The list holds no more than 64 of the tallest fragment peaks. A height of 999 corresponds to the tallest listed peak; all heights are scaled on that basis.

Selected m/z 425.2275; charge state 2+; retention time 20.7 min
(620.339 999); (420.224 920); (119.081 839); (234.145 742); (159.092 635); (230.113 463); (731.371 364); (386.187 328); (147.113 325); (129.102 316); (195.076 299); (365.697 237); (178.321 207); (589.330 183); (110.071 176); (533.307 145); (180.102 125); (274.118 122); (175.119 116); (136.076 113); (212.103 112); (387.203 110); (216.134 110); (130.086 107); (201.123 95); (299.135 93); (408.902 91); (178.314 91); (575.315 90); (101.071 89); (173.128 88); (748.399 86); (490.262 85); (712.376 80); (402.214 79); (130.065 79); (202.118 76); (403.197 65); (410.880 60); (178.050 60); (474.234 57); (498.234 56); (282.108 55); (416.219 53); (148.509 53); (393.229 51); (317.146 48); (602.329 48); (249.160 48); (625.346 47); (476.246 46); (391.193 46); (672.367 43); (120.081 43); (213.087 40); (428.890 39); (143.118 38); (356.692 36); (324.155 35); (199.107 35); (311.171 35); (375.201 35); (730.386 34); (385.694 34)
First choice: TQSIWSK - 99%
PTMs: none | Theoretical neutral mass: 848.4392 Da | Precursor mass error: +1.4 ppm | Explained intensity: 64% | Bonds covered: 6 of 6 | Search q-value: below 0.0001 | Measured neutral mass: 848.440 Da | Residues whose order the peaks leave open: none
Annotation:
(620.339 999) = y5; (420.224 920) = y3; (119.081 839) = none; (234.145 742) = y2; (159.092 635) = W immonium; (230.113 463) = b2; (731.371 364) = y6-NH3; (386.187 328) = none; (147.113 325) = y1; (129.102 316) = y1-H2O; (195.076 299) = none; (365.697 237) = y6-H2O^2; (178.321 207) = none; (589.330 183) = none; (110.071 176) = none; (533.307 145) = y4; (180.102 125) = none; (274.118 122) = int. WS; (175.119 116) = none; (136.076 113) = none; (212.103 112) = b2-H2O; (387.203 110) = int. SIW; (216.134 110) = y2-H2O; (130.086 107) = y1-NH3; (201.123 95) = int. SI; (299.135 93) = b3-H2O; (408.902 91) = none; (178.314 91) = none; (575.315 90) = none; (101.071 89) = Q immonium; (173.128 88) = int. SI-CO; (748.399 86) = y6; (490.262 85) = none; (712.376 80) = none; (402.214 79) = y3-H2O; (130.065 79) = none; (202.118 76) = a2; (403.197 65) = y3-NH3; (410.880 60) = none; (178.050 60) = none; (474.234 57) = int. SIWS; (498.234 56) = none; (282.108 55) = none; (416.219 53) = precursor-H2O^2; (148.509 53) = none; (393.229 51) = none; (317.146 48) = b3; (602.329 48) = y5-H2O; (249.160 48) = none; (625.346 47) = none; (476.246 46) = none; (391.193 46) = none; (672.367 43) = none; (120.081 43) = none; (213.087 40) = b2-NH3; (428.890 39) = none; (143.118 38) = none; (356.692 36) = none; (324.155 35) = none; (199.107 35) = none; (311.171 35) = none; (375.201 35) = none; (730.386 34) = y6-H2O; (385.694 34) = none

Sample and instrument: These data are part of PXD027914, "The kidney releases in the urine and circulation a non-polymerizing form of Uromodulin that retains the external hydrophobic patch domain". Sample conditions: organism: Homo sapiens; method: Orbitrap Fusion Lumos, trypsin digest, EThcD. The protease used was trypsin. Fragmentation | HCD.